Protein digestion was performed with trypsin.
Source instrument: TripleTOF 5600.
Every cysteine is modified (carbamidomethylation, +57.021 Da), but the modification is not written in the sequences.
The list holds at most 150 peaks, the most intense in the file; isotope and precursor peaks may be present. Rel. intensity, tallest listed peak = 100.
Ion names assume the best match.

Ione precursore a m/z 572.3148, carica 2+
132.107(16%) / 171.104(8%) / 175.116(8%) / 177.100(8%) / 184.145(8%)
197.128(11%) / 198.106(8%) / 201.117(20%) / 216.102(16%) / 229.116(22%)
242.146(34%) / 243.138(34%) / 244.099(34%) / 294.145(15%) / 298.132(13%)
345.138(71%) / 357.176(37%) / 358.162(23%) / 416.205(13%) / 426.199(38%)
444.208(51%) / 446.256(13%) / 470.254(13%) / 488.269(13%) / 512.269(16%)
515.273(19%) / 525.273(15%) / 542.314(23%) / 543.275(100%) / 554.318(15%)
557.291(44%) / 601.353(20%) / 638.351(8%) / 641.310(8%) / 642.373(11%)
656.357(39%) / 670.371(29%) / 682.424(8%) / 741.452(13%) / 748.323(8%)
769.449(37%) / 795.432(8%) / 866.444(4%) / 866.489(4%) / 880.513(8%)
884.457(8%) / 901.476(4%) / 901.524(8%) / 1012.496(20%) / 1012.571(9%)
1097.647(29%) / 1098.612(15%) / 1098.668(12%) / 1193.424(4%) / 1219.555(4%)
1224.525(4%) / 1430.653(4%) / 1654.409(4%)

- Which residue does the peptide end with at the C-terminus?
  Leucine or isoleucine, symbol L/I.

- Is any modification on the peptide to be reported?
  None.

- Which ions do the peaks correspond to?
  488.27 y_4, 601.35 y_5, 444.21 b_5, 543.28 b_6, 656.36 b_7, 769.45 b_8, 357.18 y_3-H2O, 358.16 y_3-NH3, 470.25 y_4-H2O, 426.20 b_5-H2O, 638.35 b_7-H2O, 741.45 a_8, 229.12 int(EV), 345.14 int(SGAE)

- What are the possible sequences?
  VSGAEVILDQI [99%]

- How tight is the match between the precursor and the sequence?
  m/z (calc) = 572.3164; error = -2.8 ppm.

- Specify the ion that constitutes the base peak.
  m/z 543.275 represents b_6, namely the first 6 residues (VSGAEV), charge 1+.

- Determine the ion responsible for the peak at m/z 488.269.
  The ion observed at m/z 488.269 is y_4. It represents the last 4 residues (LDQI), charge 1+.